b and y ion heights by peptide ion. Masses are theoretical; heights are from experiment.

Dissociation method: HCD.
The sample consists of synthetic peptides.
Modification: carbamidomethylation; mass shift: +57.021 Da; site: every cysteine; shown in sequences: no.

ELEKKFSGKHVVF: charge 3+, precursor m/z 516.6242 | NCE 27
166.0863 (Intensität 100) (y(1))
243.1339 (Intensität 9) (b(2))
265.1547 (Intensität 38) (y(2))
364.2231 (Intensität 3) (y(3))
372.1765 (Intensität 3) (b(3))
387.2189 (Intensität 3) (y(7)(2+))
388.2211 (Intensität 2) (b(6)(2+))
460.7531 (Intensität 5) (y(8)(2+))
501.2820 (Intensität 6) (y(4))
524.2953 (Intensität 3) (b(9)(2+))
524.8005 (Intensität 6) (y(9)(2+))
588.8480 (Intensität 11) (y(10)(2+))
592.8248 (Intensität 6) (b(10)(2+))
628.3665 (Intensität 16) (b(5))
629.3770 (Intensität 2) (y(5))
642.3589 (Intensität 53) (b(11)(2+))
653.3693 (Intensität 27) (y(11)(2+))
686.3984 (Intensität 3) (y(6))
691.8932 (Intensität 62) (b(12)(2+))
709.9114 (Intensität 5) (y(12)(2+))
773.4304 (Intensität 5) (y(7))

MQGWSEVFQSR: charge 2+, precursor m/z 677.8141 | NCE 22
175.1190 (Intensität 3) (y(1))
260.1064 (Intensität 83) (b(2))
262.1510 (Intensität 13) (y(2))
317.1278 (Intensität 23) (b(3))
390.2096 (Intensität 13) (y(3))
503.2071 (Intensität 20) (b(4))
537.2780 (Intensität 33) (y(4))
590.2391 (Intensität 3) (b(5))
612.2938 (Intensität 20) (y(10)(2+))
636.3464 (Intensität 17) (y(5))
719.2817 (Intensität 3) (b(6))
765.3890 (Intensität 20) (y(6))
818.3502 (Intensität 10) (b(7))
852.4210 (Intensität 63) (y(7))
1038.5004 (Intensität 13) (y(8))
1095.5217 (Intensität 100) (y(9))

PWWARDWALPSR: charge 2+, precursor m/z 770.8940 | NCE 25
175.1190 (Intensität 19) (y(1))
284.1393 (Intensität 14) (b(2))
359.2037 (Intensität 24) (y(3))
472.2878 (Intensität 8) (y(4))
543.3250 (Intensität 76) (y(5))
629.3280 (Intensität 14) (y(10)(2+))
729.4042 (Intensität 100) (y(6))
812.3839 (Intensität 95) (b(6))
844.4312 (Intensität 11) (y(7))
998.4631 (Intensität 5) (b(7))
1069.5002 (Intensität 5) (b(8))
1182.5844 (Intensität 41) (b(9))
1366.6691 (Intensität 11) (b(11))

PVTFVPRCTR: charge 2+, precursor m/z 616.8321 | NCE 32
175.1190 (Intensität 100) (y(1))
197.1284 (Intensität 88) (b(2))
298.1761 (Intensität 51) (b(3))
345.1792 (Intensität 22) (y(5)(2+))
399.2371 (Intensität 16) (b(7)(2+))
436.1973 (Intensität 16) (y(3))
445.2445 (Intensität 61) (b(4))
468.2476 (Intensität 27) (y(7)(2+))
518.7715 (Intensität 73) (y(8)(2+))
544.3130 (Intensität 24) (b(5))
568.3057 (Intensität 20) (y(9)(2+))
641.3657 (Intensität 15) (b(6))
689.3511 (Intensität 38) (y(5))
1036.5356 (Intensität 34) (y(8))

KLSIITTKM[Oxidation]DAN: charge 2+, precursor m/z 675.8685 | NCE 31
133.0608 (Intensität 36) (y(1))
204.0979 (Intensität 10) (y(2))
242.1863 (Intensität 54) (b(2))
319.1248 (Intensität 5) (y(3))
329.2183 (Intensität 26) (b(3))
442.3024 (Intensität 54) (b(4))
466.1602 (Intensität 18) (y(4))
555.3865 (Intensität 51) (b(5))
574.3232 (Intensität 36) (b(10)(2+))
594.2552 (Intensität 36) (y(5))
609.8417 (Intensität 26) (b(11)(2+))
656.4341 (Intensität 18) (b(6))
695.3029 (Intensität 33) (y(6))
757.4818 (Intensität 21) (b(7))
796.3505 (Intensität 100) (y(7))
885.5768 (Intensität 28) (b(8))
909.4346 (Intensität 67) (y(8))
1022.5187 (Intensität 21) (y(9))
1109.5507 (Intensität 90) (y(10))
1147.6392 (Intensität 5) (b(10))
1222.6348 (Intensität 23) (y(11))

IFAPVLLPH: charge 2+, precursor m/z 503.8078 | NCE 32
156.0768 (Intensität 13) (y(1))
253.1295 (Intensität 100) (y(2))
261.1598 (Intensität 64) (b(2))
332.1969 (Intensität 5) (b(3))
338.2130 (Intensität 44) (y(6)(2+))
366.2136 (Intensität 9) (y(3))
373.7316 (Intensität 5) (y(7)(2+))
479.2976 (Intensität 14) (y(4))
578.3661 (Intensität 9) (y(5))
675.4188 (Intensität 22) (y(6))
746.4559 (Intensität 14) (y(7))
893.5244 (Intensität 6) (y(8))

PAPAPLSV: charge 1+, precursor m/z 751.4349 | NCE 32
169.0972 (Intensität 36) (b(2))
205.1183 (Intensität 6) (y(2))
266.1499 (Intensität 27) (b(3))
318.2024 (Intensität 3) (y(3))
337.1870 (Intensität 41) (b(4))
415.2551 (Intensität 100) (y(4))
434.2398 (Intensität 6) (b(5))
486.2922 (Intensität 9) (y(5))
547.3239 (Intensität 9) (b(6))
583.3450 (Intensität 58) (y(6))
634.3559 (Intensität 5) (b(7))
654.3821 (Intensität 10) (y(7))

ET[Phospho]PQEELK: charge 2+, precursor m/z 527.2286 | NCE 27
147.1128 (Intensität 40) (y(1))
260.1969 (Intensität 43) (y(2))
311.0639 (Intensität 30) (b(2))
372.2003 (Intensität 99) (y(6)(2+))
389.2395 (Intensität 18) (y(3))
518.2820 (Intensität 37) (y(4))
646.3406 (Intensität 19) (y(5))
743.3934 (Intensität 100) (y(6))

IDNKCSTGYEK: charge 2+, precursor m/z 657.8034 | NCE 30
147.1128 (Intensität 28) (y(1))
229.1183 (Intensität 15) (b(2))
276.1554 (Intensität 15) (y(2))
439.2187 (Intensität 9) (y(3))
471.2562 (Intensität 27) (b(4))
486.7264 (Intensität 12) (y(8)(2+))
496.2402 (Intensität 19) (y(4))
543.7479 (Intensität 81) (y(9)(2+))
597.2878 (Intensität 22) (y(5))
601.2614 (Intensität 87) (y(10)(2+))
631.2868 (Intensität 7) (b(5))
684.3199 (Intensität 51) (y(6))
844.3505 (Intensität 100) (y(7))
1039.4513 (Intensität 6) (b(9))
1086.4884 (Intensität 30) (y(9))
1168.4939 (Intensität 8) (b(10))
1201.5154 (Intensität 47) (y(10))

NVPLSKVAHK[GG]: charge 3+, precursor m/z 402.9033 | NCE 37
214.1186 (Intensität 22) (b(2))
261.1557 (Intensität 51) (y(1))
348.7112 (Intensität 2) (y(5)(2+))
392.2272 (Intensität 8) (y(6)(2+))
398.2146 (Intensität 100) (y(2))
448.7693 (Intensität 8) (y(7)(2+))
469.2518 (Intensität 56) (y(3))
473.7771 (Intensität 1) (b(9)(2+))
497.2956 (Intensität 14) (y(8)(2+))
511.2875 (Intensität 15) (b(5))
568.3202 (Intensität 28) (y(4))
639.3824 (Intensität 7) (b(6))
696.4152 (Intensität 16) (y(5))
783.4471 (Intensität 65) (y(6))
896.5312 (Intensität 24) (y(7))

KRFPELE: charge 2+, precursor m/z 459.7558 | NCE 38
148.0604 (Intensität 58) (y(1))
261.1445 (Intensität 15) (y(2))
265.1659 (Intensität 6) (b(4)(2+))
285.2033 (Intensität 18) (b(2))
329.6872 (Intensität 13) (b(5)(2+))
386.2292 (Intensität 8) (b(6)(2+))
432.2718 (Intensität 13) (b(3))
658.3671 (Intensität 100) (b(5))
771.4512 (Intensität 8) (b(6))
790.4094 (Intensität 9) (y(6))